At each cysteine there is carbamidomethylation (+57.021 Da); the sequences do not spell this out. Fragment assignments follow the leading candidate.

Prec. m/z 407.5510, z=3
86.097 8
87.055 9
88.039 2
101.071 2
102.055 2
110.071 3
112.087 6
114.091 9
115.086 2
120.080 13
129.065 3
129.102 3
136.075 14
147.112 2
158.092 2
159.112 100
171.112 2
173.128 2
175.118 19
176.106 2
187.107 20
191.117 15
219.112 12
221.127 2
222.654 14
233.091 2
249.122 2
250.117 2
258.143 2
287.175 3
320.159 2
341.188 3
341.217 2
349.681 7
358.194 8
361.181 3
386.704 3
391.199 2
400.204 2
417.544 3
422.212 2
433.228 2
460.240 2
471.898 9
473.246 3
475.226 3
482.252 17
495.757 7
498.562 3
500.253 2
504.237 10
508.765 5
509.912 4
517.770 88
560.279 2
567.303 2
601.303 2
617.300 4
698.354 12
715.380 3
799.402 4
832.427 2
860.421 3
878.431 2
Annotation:
y1 175.118
y3 361.181
y6 715.380
y6++ 358.194
y8++ 482.252
y9++ 517.770
y10++ 567.303
b2 187.107
b3 258.143
y1-NH3 158.092
y4-NH3 500.253
y5-NH3 601.303
y6-NH3 698.354
y6-NH3++ 349.681
y7-NH3 799.402
y7-NH3++ 400.204
y8-H2O++ 473.246
y9-H2O++ 508.765
a2 159.112
int(VA) 171.112
int(AF-CO) 191.117
int(AF) 219.112
int(FT-CO) 221.127
int(FT) 249.122
int(AFT) 320.159
E immonium 102.055
R-NH3 immonium 112.087
F immonium 120.080
Best hit: SVAFTPTRGER 99%
PTMs: none
Calculated monoisotopic mass: 1219.6309 Da
Precursor error: +0.2 ppm
Matched intensity: 71%
Bonds covered: 6 of 10
Source protein: Beta-2-microglobulin (LOC115595308, A0A671TNM3)
Species: Sparus aurata
Measured neutral mass: 1219.631 Da

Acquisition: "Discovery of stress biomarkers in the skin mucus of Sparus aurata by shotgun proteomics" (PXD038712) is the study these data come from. The biological source of the sample is Sparus aurata. The sample was digested using trypsin. The instrument used was Q Exactive.